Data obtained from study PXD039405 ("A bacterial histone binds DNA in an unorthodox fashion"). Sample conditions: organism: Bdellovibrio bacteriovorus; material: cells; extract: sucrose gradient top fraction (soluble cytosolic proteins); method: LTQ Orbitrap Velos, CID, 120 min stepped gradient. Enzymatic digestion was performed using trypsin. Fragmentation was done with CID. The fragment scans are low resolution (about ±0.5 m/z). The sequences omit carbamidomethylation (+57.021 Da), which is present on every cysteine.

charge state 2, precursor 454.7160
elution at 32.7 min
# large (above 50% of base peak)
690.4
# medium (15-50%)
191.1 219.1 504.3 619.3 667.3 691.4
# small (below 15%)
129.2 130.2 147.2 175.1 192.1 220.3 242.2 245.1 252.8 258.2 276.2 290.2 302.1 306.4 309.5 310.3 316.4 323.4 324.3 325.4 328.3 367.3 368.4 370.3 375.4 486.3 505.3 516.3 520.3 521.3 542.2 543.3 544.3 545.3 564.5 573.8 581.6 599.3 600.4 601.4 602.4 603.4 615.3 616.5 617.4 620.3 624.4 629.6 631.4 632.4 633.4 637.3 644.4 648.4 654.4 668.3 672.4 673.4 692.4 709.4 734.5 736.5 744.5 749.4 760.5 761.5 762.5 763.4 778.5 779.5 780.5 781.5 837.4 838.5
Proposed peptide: AFADHGYK
Assignment confidence: 0.99
Other possibilities: n/a
Modified residues: none
Molecular formula: C42H57N11O12
Precursor mass error: -1.5 ppm
Intensity explained: 67%
Bond coverage: 7 of 7
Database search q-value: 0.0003
Protein's organism: Bdellovibrio bacteriovorus
Neutral mass: 907.417 Da
Residues whose order the peaks leave open: none
Explained peaks:
129.2  y1-H2O
147.2  y1
191.1  a2
219.1  b2
252.8  y4²⁺
290.2  b3
367.3  y3
368.4  y3 iso1
486.3  y4-H2O
504.3  y4
505.3  y4 iso1
542.2  b5
543.3  b5 iso1
599.3  b6
600.4  b6 iso1
619.3  y5
620.3  y5 iso1
672.4  y6-H2O
690.4  y6
691.4  y6 iso1
762.5  b7
763.4  b7 iso1
837.4  y7
838.5  y7 iso1